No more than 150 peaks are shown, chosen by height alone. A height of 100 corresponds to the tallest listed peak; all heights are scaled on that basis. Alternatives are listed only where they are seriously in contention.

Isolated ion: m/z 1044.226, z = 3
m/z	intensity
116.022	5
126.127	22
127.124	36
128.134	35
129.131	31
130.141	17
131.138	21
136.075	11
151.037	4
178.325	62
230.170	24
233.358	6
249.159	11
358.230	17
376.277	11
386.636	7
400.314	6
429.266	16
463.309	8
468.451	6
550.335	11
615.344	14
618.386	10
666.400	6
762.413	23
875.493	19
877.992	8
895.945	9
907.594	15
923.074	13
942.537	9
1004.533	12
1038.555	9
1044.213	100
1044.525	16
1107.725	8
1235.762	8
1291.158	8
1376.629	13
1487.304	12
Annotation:
y1	376.28
y2	463.31
y3	550.34
y4	907.59
y6	1107.73
y7	1235.76
y7++	618.39
y11++	877.99
y12++	942.54
b1	358.23
b2	429.27
b3	615.34
b4	762.41
b5	875.49
b6	1004.53
b17++	1291.16
p-NH3+++	1038.56
Imm-Y	136.08
cleaved tag	230.17
reporter	126.13
reporter	127.12
reporter	128.13
reporter	129.13
reporter	130.14
reporter	131.14
Sequence: (+229.16)-QAWFIENEEQEYVQTVK(+229.16)SSK(+229.16)
Confidence: secure
PTMs: a TMT 6/10/11-plex tag on the N-terminus, a TMT 6/10/11-plex tag on K17 and a TMT 6/10/11-plex tag on K20 | Molecular formula: C133[13C]12H223N30[15N]3O43 | Monoisotopic mass: 3129.6591 Da | Matched intensity: 59% | Cleavages seen: 14 of 19 | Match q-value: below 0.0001 | Source protein: Annexin A1 (ANXA1, P04083) | Taxon: Homo sapiens | Neutral mass: 3129.656 Da

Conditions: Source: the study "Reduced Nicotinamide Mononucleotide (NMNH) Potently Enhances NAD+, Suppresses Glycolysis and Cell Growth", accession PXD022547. Taxonomy: Homo sapiens. Experimental condition: material: cultured cells. Cleaved with trypsin. How were the spectra acquired? On Orbitrap Fusion Lumos, using HCD.